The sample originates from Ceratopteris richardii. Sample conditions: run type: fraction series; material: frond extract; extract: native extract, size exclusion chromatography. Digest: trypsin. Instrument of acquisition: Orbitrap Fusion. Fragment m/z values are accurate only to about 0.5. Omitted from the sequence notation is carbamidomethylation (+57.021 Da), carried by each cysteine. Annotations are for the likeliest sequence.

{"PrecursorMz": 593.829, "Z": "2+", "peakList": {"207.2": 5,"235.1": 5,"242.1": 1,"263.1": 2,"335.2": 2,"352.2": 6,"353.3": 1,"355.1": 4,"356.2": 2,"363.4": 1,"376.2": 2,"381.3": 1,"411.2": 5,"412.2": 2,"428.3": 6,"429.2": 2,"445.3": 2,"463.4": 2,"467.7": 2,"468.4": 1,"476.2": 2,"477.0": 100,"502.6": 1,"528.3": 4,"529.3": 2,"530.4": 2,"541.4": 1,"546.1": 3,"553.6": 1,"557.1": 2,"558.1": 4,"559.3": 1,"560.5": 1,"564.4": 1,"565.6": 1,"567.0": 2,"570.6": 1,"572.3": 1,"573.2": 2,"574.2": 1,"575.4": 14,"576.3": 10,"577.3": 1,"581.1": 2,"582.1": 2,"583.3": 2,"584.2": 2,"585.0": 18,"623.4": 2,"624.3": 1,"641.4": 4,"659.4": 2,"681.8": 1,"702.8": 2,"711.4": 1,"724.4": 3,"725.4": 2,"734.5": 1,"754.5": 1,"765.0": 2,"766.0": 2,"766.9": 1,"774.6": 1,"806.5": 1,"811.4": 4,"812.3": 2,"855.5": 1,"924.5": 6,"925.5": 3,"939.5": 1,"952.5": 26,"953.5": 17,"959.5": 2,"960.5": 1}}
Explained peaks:
  428.3 y7++
  952.5 y8 +P
  477.0 y8++
  235.1 b2 +SF
  546.1 b5 +PTI
  659.4 b6 +L
  623.4 y5-H2O
  207.2 a2
  585.0 prec-H2O++
Candidate: SFPTILFFSK 0.99
Elemental formula: C60H87N11O14
Bonds covered: 4 of 9
Source protein: Adenosine 5'-phosphosulfate reductase (KP509_32G028100, Q6PMM2)
Residues: 421-430
Taxon: Ceratopteris richardii
Measured neutral mass: 1185.643 Da
Residues whose order the peaks leave open: S1-F2, T4-I5, F7-K10